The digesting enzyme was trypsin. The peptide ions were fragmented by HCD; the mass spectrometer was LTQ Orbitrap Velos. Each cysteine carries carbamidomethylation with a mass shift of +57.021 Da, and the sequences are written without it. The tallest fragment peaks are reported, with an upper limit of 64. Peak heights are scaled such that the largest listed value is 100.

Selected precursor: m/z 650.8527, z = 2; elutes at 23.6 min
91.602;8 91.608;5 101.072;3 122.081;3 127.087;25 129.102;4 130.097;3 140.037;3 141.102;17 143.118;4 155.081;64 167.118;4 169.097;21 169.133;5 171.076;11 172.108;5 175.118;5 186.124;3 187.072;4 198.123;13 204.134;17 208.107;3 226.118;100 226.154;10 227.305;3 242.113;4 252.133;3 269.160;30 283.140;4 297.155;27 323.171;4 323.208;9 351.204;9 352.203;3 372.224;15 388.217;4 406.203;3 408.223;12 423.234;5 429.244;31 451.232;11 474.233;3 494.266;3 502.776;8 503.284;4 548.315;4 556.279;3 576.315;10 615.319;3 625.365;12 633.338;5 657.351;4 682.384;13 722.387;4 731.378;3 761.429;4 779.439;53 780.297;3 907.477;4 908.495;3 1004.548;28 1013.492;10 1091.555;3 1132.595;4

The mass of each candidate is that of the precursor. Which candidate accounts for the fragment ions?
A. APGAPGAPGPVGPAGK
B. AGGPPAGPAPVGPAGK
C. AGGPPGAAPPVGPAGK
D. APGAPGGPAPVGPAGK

A
Ion matches (b and y): 13 for A, 6 for B, 5 for C and 11 for D.

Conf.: firm, 99%
Annotation: {"PG-CO internal": 127.09, "y1-H2O": 129.10, "a2": 141.10, "PG internal": 155.08, "b2": 169.10, "y2-H2O": 186.12, "a3": 198.12, "y2": 204.13, "b3-H2O": 208.11, "b3": 226.12, "PGP internal": 252.13, "a4": 269.16, "GAPG internal": 283.14, "b4": 297.16, "PGAP internal": 323.17, "PGPV internal": 351.20, "y4": 372.22, "PGPVG internal": 408.22, "a6": 423.23, "y5": 429.24, "b6": 451.23, "y12-NH3(2+)": 494.27, "y12(2+)": 502.78, "y7": 625.37, "y8": 682.38, "y9": 779.44, "y12": 1004.55, "y14": 1132.60}